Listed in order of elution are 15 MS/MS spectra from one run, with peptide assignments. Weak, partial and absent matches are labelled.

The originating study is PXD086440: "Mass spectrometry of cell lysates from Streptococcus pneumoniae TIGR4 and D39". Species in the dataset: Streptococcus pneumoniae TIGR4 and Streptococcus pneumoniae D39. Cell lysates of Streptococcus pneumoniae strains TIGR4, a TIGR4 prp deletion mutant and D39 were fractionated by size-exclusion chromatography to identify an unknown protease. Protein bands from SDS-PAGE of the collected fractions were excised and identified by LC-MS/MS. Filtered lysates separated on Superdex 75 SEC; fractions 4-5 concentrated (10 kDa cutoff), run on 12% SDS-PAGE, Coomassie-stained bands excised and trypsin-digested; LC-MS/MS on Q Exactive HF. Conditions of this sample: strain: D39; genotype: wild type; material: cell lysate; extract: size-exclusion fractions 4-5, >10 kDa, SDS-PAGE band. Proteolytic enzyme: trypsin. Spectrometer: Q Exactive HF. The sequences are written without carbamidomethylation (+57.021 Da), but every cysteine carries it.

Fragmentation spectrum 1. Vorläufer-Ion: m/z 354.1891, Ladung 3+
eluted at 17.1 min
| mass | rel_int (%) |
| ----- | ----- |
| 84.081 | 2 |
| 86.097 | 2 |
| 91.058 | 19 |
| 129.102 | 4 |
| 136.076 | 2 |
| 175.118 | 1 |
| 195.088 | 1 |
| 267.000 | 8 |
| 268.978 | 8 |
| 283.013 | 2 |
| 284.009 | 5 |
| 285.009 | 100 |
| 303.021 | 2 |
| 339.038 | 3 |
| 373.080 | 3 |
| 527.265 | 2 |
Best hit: LKYESGAHR
Conf.: 90%
Elemental formula: C46H73N15O14 | Source protein: Peptide chain release factor 1 (prfA, Q04KR4) | Order not fixed by the main ion series: L1-E4, S5-H8
Labelled peaks:
immonium K-17: 84.08
immonium Y: 136.08
y5: 527.27
immonium L/I: 86.10
y1: 175.12

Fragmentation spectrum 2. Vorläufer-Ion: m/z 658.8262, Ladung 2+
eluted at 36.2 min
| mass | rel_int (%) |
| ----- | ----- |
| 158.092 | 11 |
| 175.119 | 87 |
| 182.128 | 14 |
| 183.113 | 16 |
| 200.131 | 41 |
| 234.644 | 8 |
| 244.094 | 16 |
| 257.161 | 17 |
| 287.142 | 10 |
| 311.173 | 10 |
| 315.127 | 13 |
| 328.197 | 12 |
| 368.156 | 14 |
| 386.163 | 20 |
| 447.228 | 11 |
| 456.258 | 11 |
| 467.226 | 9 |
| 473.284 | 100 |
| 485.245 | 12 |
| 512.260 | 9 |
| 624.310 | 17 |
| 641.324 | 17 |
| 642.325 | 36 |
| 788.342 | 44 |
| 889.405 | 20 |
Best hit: QVTVTPEDSQGR
Conf.: 90%
Elemental formula: C53H89N17O22 | Source protein: Putative zinc metalloprotease spr0242 (spr0242, Q8DRB1) | Order not fixed by the main ion series: Q1-V4, P6-D8, S9-G11
Labelled peaks:
y1: 175.12
y7: 788.34
y7-17^2+: 386.16
y8: 889.41
y4: 447.23
y1-17: 158.09
b3-18: 311.17

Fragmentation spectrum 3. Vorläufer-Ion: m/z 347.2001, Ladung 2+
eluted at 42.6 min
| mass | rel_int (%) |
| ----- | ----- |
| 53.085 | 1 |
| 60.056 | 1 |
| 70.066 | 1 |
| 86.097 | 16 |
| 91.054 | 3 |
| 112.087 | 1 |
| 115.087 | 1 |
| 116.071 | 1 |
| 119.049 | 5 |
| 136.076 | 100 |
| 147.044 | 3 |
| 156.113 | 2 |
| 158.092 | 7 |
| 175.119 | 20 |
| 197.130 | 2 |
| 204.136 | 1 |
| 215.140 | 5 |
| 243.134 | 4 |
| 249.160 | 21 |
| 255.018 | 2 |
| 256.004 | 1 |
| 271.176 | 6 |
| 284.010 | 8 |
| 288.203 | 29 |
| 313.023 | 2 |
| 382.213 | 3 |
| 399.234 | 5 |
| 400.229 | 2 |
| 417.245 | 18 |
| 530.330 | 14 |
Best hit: LAGFTGK
Conf.: 60%
Labelled peaks:
immonium L/I: 86.10
y2: 204.14

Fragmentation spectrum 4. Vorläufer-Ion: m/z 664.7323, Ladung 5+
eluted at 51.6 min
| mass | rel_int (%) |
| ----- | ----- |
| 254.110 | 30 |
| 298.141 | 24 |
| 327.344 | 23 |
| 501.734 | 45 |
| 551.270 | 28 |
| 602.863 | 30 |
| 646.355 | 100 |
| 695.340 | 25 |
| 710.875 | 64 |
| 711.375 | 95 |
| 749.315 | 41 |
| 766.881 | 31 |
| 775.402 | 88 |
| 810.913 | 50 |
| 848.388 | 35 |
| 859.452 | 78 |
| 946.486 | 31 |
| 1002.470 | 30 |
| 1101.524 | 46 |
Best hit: ETPGVPSHPSQDVPSSPAEESGSRPGPGPVRPK
Conf.: 60%
Labelled peaks:
y13^2+: 646.36
y14^2+ isotope: 711.38
y15^2+: 775.40
y17^2+: 859.45
y14^2+: 710.88
y16^2+: 810.91
y15-17^2+: 766.88
y19^2+: 946.49

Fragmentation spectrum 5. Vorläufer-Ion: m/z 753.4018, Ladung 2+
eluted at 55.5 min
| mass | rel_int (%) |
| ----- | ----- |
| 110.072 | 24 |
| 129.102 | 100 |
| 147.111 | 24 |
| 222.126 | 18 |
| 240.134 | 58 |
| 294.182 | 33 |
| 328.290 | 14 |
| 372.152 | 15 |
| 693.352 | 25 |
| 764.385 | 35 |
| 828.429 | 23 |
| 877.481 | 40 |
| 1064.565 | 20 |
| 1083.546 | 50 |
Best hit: EKGQSVIAGQDVFK
Conf.: 90%
Elemental formula: C66H108N18O22 | Source protein: Alanine--tRNA ligase (alaS, Q04JW5) | Order not fixed by the main ion series: E1-V6, G9-V12
Labelled peaks:
y1-18: 129.10
b2-18: 240.13
y8: 877.48
y7: 764.39
y2: 294.18
y6: 693.35
y1: 147.11

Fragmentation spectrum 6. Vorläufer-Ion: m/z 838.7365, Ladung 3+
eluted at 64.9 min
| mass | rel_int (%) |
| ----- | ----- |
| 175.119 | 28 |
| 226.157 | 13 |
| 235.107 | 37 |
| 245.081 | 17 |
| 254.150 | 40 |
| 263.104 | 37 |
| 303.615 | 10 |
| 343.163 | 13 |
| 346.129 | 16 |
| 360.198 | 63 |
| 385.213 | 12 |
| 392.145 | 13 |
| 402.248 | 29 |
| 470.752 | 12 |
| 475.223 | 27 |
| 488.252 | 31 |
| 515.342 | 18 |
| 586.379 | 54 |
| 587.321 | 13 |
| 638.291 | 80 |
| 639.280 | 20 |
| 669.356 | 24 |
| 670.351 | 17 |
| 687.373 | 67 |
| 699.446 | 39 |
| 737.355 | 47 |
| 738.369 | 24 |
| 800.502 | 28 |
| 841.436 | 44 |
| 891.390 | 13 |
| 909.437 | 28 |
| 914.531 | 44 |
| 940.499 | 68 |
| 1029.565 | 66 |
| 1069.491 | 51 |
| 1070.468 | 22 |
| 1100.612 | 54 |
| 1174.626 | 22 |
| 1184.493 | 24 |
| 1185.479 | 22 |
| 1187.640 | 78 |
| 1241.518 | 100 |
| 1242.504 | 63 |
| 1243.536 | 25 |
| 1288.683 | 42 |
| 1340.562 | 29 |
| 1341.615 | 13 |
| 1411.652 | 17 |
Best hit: KQETSIPGVYAVGDCATVYDNAR
Conf.: 99%
Elemental formula: C107H168N30O38S | Order not fixed by the main ion series: K1-I6, P7-G8, A16-T17, N21-A22
Labelled peaks:
y11: 1241.52
y5: 638.29
b9: 940.50
b6: 687.37
y3: 360.20
y9: 1069.49
y6: 737.36
b8: 841.44
internal PGV: 254.15
internal YA: 235.11
internal PGVYA: 488.25
y8: 909.44
y1: 175.12
y4: 475.22
b6-18: 669.36
y10: 1184.49
b11: 1174.63
y13: 1411.65
b6-17: 670.35
b9^2+: 470.75

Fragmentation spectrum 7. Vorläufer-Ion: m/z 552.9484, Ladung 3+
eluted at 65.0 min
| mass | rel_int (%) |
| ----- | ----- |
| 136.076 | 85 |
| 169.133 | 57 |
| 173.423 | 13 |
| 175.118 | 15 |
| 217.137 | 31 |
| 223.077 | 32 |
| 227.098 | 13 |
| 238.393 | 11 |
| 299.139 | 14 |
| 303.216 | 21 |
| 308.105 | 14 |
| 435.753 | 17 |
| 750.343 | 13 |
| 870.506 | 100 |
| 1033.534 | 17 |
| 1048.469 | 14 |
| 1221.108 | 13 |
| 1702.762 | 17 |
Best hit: IMESYYPEVLEKR
Conf.: 90%
Elemental formula: C75H117N17O23S | Source protein: Alanine--tRNA ligase (alaS, Q04JW5) | Order not fixed by the main ion series: I1-Y6, P7-E11
Labelled peaks:
y7: 870.51
immonium Y: 136.08
a2: 217.14
y2: 303.22
y7^2+: 435.75
y1: 175.12

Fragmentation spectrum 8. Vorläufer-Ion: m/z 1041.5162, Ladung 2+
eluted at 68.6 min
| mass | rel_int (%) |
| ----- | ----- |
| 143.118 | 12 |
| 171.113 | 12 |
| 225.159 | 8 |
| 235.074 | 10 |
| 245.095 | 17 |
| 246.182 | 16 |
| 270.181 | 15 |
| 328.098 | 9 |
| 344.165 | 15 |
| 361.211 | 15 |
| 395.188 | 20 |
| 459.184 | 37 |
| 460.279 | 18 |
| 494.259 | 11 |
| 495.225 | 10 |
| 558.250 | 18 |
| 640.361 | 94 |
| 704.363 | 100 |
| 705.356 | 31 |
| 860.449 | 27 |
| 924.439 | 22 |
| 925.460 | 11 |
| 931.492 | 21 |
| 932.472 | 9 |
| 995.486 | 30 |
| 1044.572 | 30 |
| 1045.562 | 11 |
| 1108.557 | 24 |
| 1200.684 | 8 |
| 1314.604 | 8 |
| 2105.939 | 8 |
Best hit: GLVESM[Oxidation]ANGVLAGYPM[Oxidation]VDVK
Conf.: 90%
Elemental formula: C90H148N22O30S2 | Source protein: Elongation factor G (fusA, Q04MH7) | Order not fixed by the main ion series: G1-L2, E4-V10, G13-Y14, P15-M16, V19-K20
Labelled peaks:
y6: 704.36
y9: 995.49
y10-64: 1044.57
y8-64: 860.45
y10: 1108.56
y8: 924.44
y9-64: 931.49
y4: 460.28
y2: 246.18
y3: 361.21
internal PM[Oxidation]V: 344.17
b3: 270.18
b2: 171.11
a2: 143.12

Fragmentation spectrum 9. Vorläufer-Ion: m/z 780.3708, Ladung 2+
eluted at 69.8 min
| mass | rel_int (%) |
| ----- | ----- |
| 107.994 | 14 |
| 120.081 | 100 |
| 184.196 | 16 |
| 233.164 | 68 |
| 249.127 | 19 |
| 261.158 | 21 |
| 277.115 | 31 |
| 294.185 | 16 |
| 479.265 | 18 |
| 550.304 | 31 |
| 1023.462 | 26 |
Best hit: FLFEATDADAGQFK
Conf.: 90%
Elemental formula: C72H102N16O23 | Source protein: Zinc-binding lipoprotein AdcA (adcA, O05703) | Order not fixed by the main ion series: F1-L2, F3-E4, A5-D9, G11-Q12, F13-K14
Labelled peaks:
immonium F: 120.08
a2: 233.16
y5: 550.30
y10: 1023.46
b2: 261.16
y4: 479.27
y2: 294.19

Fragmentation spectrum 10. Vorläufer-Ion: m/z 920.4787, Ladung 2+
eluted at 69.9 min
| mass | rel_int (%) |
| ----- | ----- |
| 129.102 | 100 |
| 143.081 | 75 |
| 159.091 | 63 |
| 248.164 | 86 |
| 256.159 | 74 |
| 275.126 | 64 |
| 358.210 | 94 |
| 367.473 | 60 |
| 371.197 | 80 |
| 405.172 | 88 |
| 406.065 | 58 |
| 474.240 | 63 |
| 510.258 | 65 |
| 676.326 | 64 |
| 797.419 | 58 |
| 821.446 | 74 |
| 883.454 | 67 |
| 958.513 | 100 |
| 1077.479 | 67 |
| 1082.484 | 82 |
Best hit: AAIDFLNHHFANLQTK
Conf.: 90%
Elemental formula: C84H126N24O23 | Source protein: Glucose-6-phosphate isomerase (pgi, Q04IA2) | Order not fixed by the main ion series: I3-D4, F5-H8, F10-N12, L13-Q14, T15-K16
Labelled peaks:
y1-18: 129.10
y8: 958.51
y3-18: 358.21
y2: 248.16
b4: 371.20
b2: 143.08
y7: 821.45
b9^2+: 510.26
internal HH: 275.13
b12^2+: 676.33

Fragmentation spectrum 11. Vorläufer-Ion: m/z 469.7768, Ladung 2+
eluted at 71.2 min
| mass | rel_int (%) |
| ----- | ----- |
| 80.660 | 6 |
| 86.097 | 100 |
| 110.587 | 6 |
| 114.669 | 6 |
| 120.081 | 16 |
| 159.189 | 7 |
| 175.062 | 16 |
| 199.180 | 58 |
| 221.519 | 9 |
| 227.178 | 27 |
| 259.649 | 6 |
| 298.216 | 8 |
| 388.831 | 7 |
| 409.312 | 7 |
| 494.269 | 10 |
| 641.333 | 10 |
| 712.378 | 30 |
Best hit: ILAFFATR
Conf.: 90%
Elemental formula: C46H71N11O10 | Source protein: S1 RNA binding domain (SPD_0802, A0A0H2ZMZ1) | Order not fixed by the main ion series: F5-R8
Labelled peaks:
immonium L/I: 86.10
a2: 199.18
y6: 712.38
b2: 227.18
immonium F: 120.08
y5: 641.33
y4: 494.27
b3: 298.22

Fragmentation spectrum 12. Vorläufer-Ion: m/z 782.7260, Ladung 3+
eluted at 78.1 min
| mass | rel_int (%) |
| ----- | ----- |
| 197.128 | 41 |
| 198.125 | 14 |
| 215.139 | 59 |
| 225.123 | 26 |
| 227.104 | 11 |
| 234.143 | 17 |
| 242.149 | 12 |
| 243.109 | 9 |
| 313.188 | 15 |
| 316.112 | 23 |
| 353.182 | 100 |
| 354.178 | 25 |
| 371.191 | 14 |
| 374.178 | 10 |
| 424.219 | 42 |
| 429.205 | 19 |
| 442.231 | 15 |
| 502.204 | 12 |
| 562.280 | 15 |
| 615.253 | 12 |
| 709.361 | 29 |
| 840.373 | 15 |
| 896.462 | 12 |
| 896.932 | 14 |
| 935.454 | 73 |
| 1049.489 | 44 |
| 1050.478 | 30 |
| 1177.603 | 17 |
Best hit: ELQAIIDEAWKNPEFQEASK
Conf.: 90%
Elemental formula: C105H160N26O35 | Source protein: L-lactate dehydrogenase (ldh, Q04K99) | Order not fixed by the main ion series: E1-Q3, I5-W10, P13-E14, Q16-A18, S19-K20
Labelled peaks:
b3-18: 353.18
y8: 935.45
a2: 215.14
y9: 1049.49
b4-18: 424.22
y6: 709.36
b2-18: 225.12
internal DEA: 316.11
y10: 1177.60
y2: 234.14
b4: 442.23
y5: 562.28
internal LQA: 313.19
b3: 371.19
internal LQ: 242.15
internal PE: 227.10

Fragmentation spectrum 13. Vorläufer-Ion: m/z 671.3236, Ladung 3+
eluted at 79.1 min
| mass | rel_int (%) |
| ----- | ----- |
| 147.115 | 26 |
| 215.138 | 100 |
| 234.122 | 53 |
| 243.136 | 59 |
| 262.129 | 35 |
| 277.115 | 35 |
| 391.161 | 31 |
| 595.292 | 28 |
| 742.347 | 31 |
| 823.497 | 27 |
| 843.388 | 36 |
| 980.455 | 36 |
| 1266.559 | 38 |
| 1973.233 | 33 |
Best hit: LENFELSQAHTFFWDK
Conf.: 90%
Elemental formula: C95H130N22O27 | Source protein: Aminopeptidase (pepC, A0A0H2ZR44) | Order not fixed by the main ion series: L1-E2, N3-A9, F13-D15
Labelled peaks:
a2: 215.14
b2: 243.14
y7: 980.46
y6: 843.39
y5: 742.35
internal ENF: 391.16
y4: 595.29
y1: 147.12

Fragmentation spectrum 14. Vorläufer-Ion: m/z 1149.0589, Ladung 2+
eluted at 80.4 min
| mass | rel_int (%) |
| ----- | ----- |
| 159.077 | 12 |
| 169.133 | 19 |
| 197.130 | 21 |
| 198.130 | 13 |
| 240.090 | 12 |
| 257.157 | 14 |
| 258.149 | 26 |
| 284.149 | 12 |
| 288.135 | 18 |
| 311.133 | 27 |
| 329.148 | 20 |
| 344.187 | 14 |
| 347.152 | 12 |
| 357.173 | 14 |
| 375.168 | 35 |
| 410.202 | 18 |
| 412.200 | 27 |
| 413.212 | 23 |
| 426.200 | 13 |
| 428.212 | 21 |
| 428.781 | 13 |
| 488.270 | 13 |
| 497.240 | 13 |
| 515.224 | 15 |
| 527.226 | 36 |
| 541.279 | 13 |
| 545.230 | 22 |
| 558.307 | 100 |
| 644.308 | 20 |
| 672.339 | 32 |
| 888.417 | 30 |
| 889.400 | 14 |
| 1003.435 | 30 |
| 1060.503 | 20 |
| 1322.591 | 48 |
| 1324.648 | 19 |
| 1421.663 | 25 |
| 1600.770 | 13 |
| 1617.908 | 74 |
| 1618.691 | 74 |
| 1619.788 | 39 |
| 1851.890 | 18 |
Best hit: ASSTVSFPVVGYVDSENPWQK
Conf.: 90%
Elemental formula: C104H153N25O34 | Source protein: Proline dipeptidase PepQ (pepQ, A0A0H2ZNZ1) | Order not fixed by the main ion series: A1-S2, S3-T4, S6-V9, G11-V13, S15-E16, P18-K21
Labelled peaks:
y4: 558.31
y11: 1322.59
internal ENPW: 527.23
y5: 672.34
y8: 1003.44
y7: 888.42
y2-17: 258.15
y12: 1421.66
b5-18: 428.21
b4-18: 329.15
y16: 1851.89
y14-17: 1600.77
y4-17: 541.28
b2: 159.08
b4: 347.15

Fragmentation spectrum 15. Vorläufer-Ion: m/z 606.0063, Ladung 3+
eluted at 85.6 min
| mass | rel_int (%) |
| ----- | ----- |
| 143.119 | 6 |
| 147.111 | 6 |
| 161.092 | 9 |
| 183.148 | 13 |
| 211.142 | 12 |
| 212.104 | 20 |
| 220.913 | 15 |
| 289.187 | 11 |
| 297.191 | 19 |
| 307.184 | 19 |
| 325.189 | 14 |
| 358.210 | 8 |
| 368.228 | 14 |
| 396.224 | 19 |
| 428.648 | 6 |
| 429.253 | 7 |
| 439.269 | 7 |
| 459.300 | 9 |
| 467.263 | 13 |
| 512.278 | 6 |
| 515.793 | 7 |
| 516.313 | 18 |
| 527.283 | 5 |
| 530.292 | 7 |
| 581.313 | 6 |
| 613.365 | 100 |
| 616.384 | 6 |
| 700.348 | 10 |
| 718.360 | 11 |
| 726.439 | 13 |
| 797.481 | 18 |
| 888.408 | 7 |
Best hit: TSPLFATMGIALPGGIAAK
Conf.: 90%
Elemental formula: C83H138N20O23S | Source protein: Pyruvate oxidase (spxB, Q54970) | Order not fixed by the main ion series: T1-T7, M8-I10, G15-I16
Labelled peaks:
y7: 613.37
y7^2+: 307.18
internal PGGIA: 396.22
y6: 516.31
y9: 797.48
y8: 726.44
internal PL-28: 183.15
internal PL: 211.14
y3: 289.19
b7: 718.36
a2: 161.09
y5: 459.30
internal PLF: 358.21
b9-18: 888.41
internal PLFAT: 530.29
y1: 147.11